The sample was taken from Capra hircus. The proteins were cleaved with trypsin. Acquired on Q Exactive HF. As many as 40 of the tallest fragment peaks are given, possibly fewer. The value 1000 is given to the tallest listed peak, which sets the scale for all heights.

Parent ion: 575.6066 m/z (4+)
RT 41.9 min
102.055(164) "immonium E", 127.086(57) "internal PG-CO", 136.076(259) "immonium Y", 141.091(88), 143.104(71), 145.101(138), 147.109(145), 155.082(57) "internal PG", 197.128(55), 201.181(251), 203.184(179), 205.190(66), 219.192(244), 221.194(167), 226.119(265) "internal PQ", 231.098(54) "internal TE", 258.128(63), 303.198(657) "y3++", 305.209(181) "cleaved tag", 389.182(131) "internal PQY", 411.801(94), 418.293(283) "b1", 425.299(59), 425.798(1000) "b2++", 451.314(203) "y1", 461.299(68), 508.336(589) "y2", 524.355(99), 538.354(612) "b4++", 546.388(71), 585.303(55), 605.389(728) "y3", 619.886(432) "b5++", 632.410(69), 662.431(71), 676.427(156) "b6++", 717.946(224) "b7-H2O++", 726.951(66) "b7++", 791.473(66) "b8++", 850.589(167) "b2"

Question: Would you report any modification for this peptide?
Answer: Reportable modification: yes; an iTRAQ 8-plex tag on the N-terminus, an iTRAQ 8-plex tag on K2 and an iTRAQ 8-plex tag on K12.

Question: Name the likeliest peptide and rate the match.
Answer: [iTRAQ8plex]-LK[iTRAQ8plex]PQYLTEIPGK[iTRAQ8plex]
Match confidence: 99%
Could also be: none in contention

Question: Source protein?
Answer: glutathione transferase (A0A8C2RJ88), residues 144 to 155; number of other genes with the same peptide: 3.

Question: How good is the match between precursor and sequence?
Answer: Error -4.6 ppm vs. calculated m/z 575.6093.

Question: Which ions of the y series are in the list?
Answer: y1, y2 and y3.

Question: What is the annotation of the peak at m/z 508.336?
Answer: That peak, m/z 508.336, is y2: the last 2 residues (GK), charge 1+.